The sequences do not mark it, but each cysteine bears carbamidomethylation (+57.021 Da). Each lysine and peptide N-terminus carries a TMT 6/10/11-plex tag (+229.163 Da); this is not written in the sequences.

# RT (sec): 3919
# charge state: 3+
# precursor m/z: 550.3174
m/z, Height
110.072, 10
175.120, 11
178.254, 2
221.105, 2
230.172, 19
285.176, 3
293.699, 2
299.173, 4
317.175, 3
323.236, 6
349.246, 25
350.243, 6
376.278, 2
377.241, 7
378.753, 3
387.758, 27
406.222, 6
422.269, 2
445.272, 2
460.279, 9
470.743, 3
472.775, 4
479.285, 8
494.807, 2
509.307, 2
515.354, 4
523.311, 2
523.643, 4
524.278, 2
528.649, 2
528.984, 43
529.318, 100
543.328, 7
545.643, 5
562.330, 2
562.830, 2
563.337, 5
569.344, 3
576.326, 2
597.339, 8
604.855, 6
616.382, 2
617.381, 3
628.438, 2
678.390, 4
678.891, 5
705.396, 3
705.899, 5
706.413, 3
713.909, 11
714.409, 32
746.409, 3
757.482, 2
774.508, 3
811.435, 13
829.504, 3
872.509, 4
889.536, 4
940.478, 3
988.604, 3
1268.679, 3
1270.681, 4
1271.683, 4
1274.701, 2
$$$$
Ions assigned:
175.120 y1 +R
323.236 y3^2+ +LK
774.508 y4 +E
387.758 y4^2+
889.536 y5 +D
445.272 y5^2+
988.604 y6 +V
494.807 y6^2+
563.337 y7^2+ +H
377.241 b1 +F
524.278 b2 +M[+15.9949]
515.354 y2-NH3
628.438 y3-NH3
757.482 y4-NH3
378.753 y4-H2O^2+
872.509 y5-NH3
460.279 b2-CH4SO
597.339 b3-CH4SO
811.435 b5-CH4SO
940.478 b6-CH4SO
349.246 a1
528.984 parent-CH4SO^3+
110.072 Imm-H
230.172 tag ion
Candidate: FM[+15.9949]HVDELKR [0.99]
Modified residues: oxidation on M2 | Precursor mass error: +8.0 ppm | Explained intensity: 44% | Bond coverage: 7 of 8 | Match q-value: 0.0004 | Source protein: UDP-N-acetylglucosamine 1-carboxyvinyltransferase (murA, B8FZ31) | Protein positions: 331-339 | Measured neutral mass: 1647.930 Da | Residues whose order the peaks leave open: L7-K8

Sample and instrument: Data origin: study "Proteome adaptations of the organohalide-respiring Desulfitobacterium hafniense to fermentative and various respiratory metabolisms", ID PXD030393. The material is from Desulfitobacterium hafniense DCB-2. The sample: strain: DCB-2; material: cells; extract: OFF-Gel peptide fraction; fraction: 09. The digest was prepared with trypsin. Peptides were fragmented with HCD and the spectra were recorded on Orbitrap Fusion Lumos.